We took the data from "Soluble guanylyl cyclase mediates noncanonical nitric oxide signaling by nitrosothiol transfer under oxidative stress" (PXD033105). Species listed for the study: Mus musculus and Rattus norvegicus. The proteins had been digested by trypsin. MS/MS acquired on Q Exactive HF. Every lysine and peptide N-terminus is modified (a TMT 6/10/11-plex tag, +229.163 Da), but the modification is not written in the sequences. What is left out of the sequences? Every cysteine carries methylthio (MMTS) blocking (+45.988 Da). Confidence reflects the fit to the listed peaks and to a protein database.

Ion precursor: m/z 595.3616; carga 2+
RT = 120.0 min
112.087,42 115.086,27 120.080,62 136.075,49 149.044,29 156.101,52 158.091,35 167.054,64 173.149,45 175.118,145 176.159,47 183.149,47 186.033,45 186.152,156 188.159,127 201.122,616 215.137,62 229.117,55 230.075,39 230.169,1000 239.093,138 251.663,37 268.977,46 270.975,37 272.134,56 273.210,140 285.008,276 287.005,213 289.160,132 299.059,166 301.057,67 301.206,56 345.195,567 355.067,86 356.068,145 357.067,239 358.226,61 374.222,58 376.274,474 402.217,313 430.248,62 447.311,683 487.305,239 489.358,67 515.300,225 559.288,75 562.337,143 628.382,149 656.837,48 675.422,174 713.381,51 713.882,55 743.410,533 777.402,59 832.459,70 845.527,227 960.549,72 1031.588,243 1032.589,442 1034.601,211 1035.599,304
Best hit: DGLLDAK, confident, 99%
Elemental formula: C47[13C]8H94N10[15N]2O16
Precursor error: -2.8 ppm
Explained intensity: 47%
Bonds covered: 6 of 6
Protein match: Choline/ethanolamine kinase (Chkb, O54783)
Position in protein: 21-27
Precursor neutral mass: 1188.709 Da
Stretches of unproven order: none
Peak assignments: 230.169 is cleaved tag; 345.195 is b1+; 374.222 is a2+; 376.274 is y1+; 402.217 is b2+; 447.311 is y2+; 487.305 is a3+; 515.300 is b3+; 562.337 is y3+; 628.382 is b4+; 675.422 is y4+; 743.410 is b5+; 845.527 is y6+